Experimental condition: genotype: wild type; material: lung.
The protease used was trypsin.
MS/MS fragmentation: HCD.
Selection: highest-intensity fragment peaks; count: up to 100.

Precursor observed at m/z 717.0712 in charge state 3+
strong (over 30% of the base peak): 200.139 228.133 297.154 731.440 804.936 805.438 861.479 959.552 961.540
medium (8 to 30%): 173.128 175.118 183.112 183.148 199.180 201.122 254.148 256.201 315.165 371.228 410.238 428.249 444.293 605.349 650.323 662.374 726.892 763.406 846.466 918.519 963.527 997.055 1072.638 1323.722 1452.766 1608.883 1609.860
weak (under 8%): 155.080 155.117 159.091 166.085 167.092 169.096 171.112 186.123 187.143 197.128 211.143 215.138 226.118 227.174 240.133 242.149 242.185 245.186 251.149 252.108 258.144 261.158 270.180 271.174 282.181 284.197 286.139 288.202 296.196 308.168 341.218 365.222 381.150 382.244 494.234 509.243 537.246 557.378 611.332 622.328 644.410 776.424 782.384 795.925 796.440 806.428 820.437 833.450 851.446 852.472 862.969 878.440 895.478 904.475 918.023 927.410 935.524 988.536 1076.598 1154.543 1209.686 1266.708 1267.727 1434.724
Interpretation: [Carbamidomethyl]-VASLIGVEGGHLIDSSLGVLR (75%)
Neutral mass: 2148.192 Da
Annotation: {"y1 +R": 175.12, "y2 +L": 288.20, "y4 +GV": 444.29, "y5 +L": 557.38, "y6 +S": 644.41, "y7 +S": 731.44, "y8 +D": 846.47, "y9 +I": 959.55, "y10 +L": 1072.64, "y11 +H": 1209.69, "y11²⁺": 605.35, "y12 +G": 1266.71, "y13 +G": 1323.72, "y13²⁺": 662.37, "y14 +E": 1452.77, "y14²⁺": 726.89, "y15²⁺ +V": 776.42, "y16 +G": 1608.88, "y16²⁺": 804.94, "y17²⁺ +I": 861.48, "y18²⁺ +L": 918.02, "y19²⁺ +S": 961.54, "y20²⁺ +A": 997.06, "b2 +[Carbamidomethyl]-VA": 228.13, "b3 +S": 315.17, "b4 +L": 428.25, "y2-NH3": 271.17, "y16-H2O²⁺": 795.93, "y17-H2O²⁺": 852.47, "y20-NH3²⁺": 988.54, "b3-H2O": 297.15, "b4-H2O": 410.24, "a2": 200.14, "internal IG": 171.11, "internal SL-CO": 173.13, "internal SL-H2O": 183.11, "internal LI-CO": 199.18, "internal SL": 201.12, "internal LI": 227.17, "internal SLG-H2O": 240.13, "internal HL": 251.15, "internal GGH": 252.11, "internal SLG": 258.14, "internal IGV": 270.18, "internal LIG": 284.20, "internal GVE": 286.14, "internal SLIG": 371.23, "internal EGGH": 381.15, "y16²⁺ iso1": 805.44, "y18²⁺ iso1": 918.52}